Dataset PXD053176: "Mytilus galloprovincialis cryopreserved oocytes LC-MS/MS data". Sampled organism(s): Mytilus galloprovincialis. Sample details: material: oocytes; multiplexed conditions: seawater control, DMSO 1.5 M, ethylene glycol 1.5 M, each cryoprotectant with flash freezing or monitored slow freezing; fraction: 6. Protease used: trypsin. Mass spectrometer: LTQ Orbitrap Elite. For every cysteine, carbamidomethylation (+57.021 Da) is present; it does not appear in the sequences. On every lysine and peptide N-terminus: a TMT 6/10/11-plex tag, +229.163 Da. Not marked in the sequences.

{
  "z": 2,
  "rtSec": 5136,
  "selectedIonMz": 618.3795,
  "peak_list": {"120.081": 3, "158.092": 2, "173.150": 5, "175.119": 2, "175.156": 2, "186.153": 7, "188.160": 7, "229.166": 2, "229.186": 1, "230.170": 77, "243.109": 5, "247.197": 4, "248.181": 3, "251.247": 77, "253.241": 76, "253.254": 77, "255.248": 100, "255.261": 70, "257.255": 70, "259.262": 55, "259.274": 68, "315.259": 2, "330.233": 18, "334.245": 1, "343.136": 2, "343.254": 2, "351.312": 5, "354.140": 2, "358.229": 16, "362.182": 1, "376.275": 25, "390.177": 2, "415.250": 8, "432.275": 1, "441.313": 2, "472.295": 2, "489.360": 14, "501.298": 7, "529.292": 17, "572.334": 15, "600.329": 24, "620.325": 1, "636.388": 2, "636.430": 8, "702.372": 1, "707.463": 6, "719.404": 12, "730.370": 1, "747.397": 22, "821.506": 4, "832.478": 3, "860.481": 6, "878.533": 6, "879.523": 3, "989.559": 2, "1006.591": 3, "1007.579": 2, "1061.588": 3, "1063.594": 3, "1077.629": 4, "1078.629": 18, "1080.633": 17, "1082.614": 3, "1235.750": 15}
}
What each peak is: {"intact tag": 230.17, "y1": 376.28, "b4": 600.33, "b5": 747.40, "a1": 330.23, "b3": 529.29, "b1": 358.23, "a4": 572.33, "prec": 1235.75, "y2": 489.36, "a5": 719.40, "y3": 636.43, "b2": 415.25, "a3": 501.30, "y6": 878.53, "b6": 860.48, "y4": 707.46, "y5": 821.51, "imm. F": 120.08, "b5-NH3": 730.37}
Best hit: QGNAFIK [99%]
PTMs: only the fixed ones | Theoretical neutral mass: 1234.7440 Da | Error: +0.4 ppm | Share of listed intensity explained: 30% | Backbone bonds with an ion: 6 of 6 | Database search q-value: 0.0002 | Source protein: NADH dehydrogenase [ubiquinone] 1 alpha subcomplex subunit 13 (MGAL_10B012297, A0A8B6CUD5) | Protein positions: 28-34 | Protein's organism: Mytilus galloprovincialis